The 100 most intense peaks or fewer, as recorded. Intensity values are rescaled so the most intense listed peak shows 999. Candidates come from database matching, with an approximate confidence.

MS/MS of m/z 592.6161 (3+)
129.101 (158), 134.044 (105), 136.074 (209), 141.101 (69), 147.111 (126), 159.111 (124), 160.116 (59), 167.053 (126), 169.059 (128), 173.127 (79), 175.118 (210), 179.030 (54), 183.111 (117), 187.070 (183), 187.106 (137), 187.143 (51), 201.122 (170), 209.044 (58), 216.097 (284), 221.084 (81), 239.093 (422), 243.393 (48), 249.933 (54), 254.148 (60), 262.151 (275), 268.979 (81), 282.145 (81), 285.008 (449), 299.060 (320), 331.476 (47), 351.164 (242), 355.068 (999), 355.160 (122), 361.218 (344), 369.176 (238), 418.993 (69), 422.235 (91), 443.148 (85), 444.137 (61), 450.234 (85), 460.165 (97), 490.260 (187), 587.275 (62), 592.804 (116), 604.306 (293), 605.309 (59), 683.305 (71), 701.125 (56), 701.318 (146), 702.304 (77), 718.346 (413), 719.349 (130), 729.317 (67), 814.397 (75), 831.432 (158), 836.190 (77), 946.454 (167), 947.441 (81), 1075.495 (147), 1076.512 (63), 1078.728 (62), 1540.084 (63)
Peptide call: EGLSVSQEDLNNEVSR
ID confidence: 99%
Modified residues: none
Error: -3.9 ppm
Matched intensity: 39%
Backbone bonds with an ion: 10 of 15
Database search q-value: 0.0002
Source protein: Trigger factor (tig, A0A0K2G6S9)
Species: Nitrospira moscoviensis
Order not shown by the fragments: E1-G2, L3-Q7
Ion assignments: [(169.059, "b2-H2O"), (175.118, "y1"), (187.070, "b2"), (262.151, "y2"), (282.145, "b3-H2O"), (351.164, "y6-NH3^2"), (361.218, "y3"), (369.176, "b4-H2O"), (460.165, "int. SQED"), (490.260, "y4"), (587.275, "y5-NH3"), (604.306, "y5"), (605.309, "y5 iso1"), (701.318, "y6-NH3"), (718.346, "y6"), (719.349, "y6 iso1"), (814.397, "y7-NH3"), (831.432, "y7"), (946.454, "y8"), (1075.495, "y9")]

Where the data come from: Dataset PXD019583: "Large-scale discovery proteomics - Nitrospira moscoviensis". The sample originates from Nitrospira moscoviensis. Sample details: run type: fraction series; strain: M-1; genome: NZ_CP011801.1; material: cells; medium: NOB mineral salts medium with nitrite; setting: membrane bioreactor, steady state; extract: soluble protein fraction, high pH reversed-phase fractionated; fraction: high pH fraction 2. enzyme=trypsin. Instrument used: Q Exactive.